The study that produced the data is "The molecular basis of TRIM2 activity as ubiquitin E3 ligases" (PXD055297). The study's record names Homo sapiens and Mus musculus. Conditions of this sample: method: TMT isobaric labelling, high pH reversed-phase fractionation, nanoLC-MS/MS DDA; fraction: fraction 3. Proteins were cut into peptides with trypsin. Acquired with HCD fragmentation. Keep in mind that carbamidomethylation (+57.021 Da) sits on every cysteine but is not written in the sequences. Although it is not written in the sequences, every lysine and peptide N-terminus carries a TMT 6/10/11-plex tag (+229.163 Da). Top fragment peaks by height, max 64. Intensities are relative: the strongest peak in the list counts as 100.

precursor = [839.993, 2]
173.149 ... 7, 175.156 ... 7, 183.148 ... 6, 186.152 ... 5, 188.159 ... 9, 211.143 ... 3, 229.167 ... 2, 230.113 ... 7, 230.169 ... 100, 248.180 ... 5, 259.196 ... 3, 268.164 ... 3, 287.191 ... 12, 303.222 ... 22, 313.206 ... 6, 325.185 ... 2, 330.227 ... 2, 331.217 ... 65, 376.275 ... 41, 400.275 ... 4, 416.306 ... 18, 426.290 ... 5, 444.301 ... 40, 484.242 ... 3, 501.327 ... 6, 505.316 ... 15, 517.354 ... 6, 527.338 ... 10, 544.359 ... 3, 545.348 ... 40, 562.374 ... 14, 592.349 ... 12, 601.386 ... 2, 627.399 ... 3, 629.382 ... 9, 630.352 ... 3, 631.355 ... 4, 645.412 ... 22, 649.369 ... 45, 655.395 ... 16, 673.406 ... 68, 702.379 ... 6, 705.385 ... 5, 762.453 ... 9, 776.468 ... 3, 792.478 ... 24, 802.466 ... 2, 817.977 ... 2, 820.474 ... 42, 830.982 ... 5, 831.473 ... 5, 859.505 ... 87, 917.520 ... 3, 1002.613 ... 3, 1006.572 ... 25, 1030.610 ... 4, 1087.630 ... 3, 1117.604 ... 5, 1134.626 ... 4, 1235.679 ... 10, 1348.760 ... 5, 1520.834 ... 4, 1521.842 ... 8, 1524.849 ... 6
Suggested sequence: TITQFPIGSEK
Reliability: high, 99%
Share of listed intensity explained: 85%; Bonds covered: 10 of 10; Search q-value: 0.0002; Protein: Thrombospondin type-1 domain-containing protein 7A (Thsd7a, Q69ZU6); Position in protein: 380-390; Neutral mass: 1677.971 Da; Order taken from the database: none
Peak assignments: intact tag 230.169 | y6 859.505 | b4 673.406 | b1 331.217 | y4 649.369 | b5 820.474 | y1 376.275 | b2 444.301 | b3 545.348 | y7 1006.572 | a5 792.478 | a4 645.412 | a1 303.222 | a2 416.306 | b4-18 655.395 | y2 505.316 | y3 592.349 | y9 1235.679 | b3-18 527.338 | y5 762.453 | TQ internal 230.113 | a3 517.354 | PI-28 internal 183.148 | y10 1348.760 | p-18^2+ 830.982 | y8-17 1117.604 | b2-18 426.290 | p-17^2+ 831.473 | b7 1030.610 | y8 1134.626 | y4-18 631.355 | PIGSE internal 484.242 | PIG internal 268.164 | a7 1002.613 | b6 917.520 | b8 1087.630 | PI internal 211.143 | b5-18 802.466